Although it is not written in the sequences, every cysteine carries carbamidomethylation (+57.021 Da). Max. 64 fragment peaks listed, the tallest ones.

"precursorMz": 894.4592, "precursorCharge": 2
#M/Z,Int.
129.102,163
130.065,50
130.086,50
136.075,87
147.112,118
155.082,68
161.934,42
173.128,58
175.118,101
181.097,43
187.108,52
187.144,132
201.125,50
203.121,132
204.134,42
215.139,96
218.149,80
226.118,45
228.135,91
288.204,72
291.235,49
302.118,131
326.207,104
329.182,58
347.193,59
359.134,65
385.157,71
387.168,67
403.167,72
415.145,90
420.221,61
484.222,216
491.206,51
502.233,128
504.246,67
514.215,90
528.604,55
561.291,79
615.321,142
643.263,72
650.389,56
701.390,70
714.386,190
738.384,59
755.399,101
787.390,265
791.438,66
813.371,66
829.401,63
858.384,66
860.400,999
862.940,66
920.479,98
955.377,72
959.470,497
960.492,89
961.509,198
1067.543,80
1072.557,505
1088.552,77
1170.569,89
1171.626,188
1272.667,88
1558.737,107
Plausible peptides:
#1 TIPGM[Oxidation]TVIVPSDDVEAK | very high, 98%
Calculated monoisotopic mass: 1786.9023 Da | Share of listed intensity explained: 57% | Source protein: Transketolase, pyridine binding domain protein (ANACAC_01051, B0MBN0)
Peak assignments: 860.400 (y8+), 1072.557 (y10+), 959.470 (y9+), 787.390 (y15++), 1171.626 (y11+), 129.102 (y1-H2O+), 615.321 (int. PGM[Oxidation]TVI), 187.144 (a2+), 302.118 (int. PGM[Oxidation]), 502.233 (int. PGM[Oxidation]TV), 147.112 (y1+), 755.399 (y15-CH4SO++), 215.139 (b2+), 514.215 (int. PSDDV), 415.145 (int. PSDD), 1272.667 (y12+), 218.149 (y2+), 561.291 (y5+), 403.167 (int. PGM[Oxidation]T), 155.082 (int. PG), 347.193 (y3+), 329.182 (y3-H2O+), 130.086 (y1-NH3+), 201.125 (y2-NH3+)

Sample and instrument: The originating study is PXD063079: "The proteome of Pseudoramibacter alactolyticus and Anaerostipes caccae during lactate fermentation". The study's record names Anaerostipes caccae and Pseudoramibacter alactolyticus. Conditions of this sample: material: cells; time: mid-exponential phase. The protein sample was treated with trypsin for digestion. Fragment spectra were generated by HCD and measured on Q Exactive.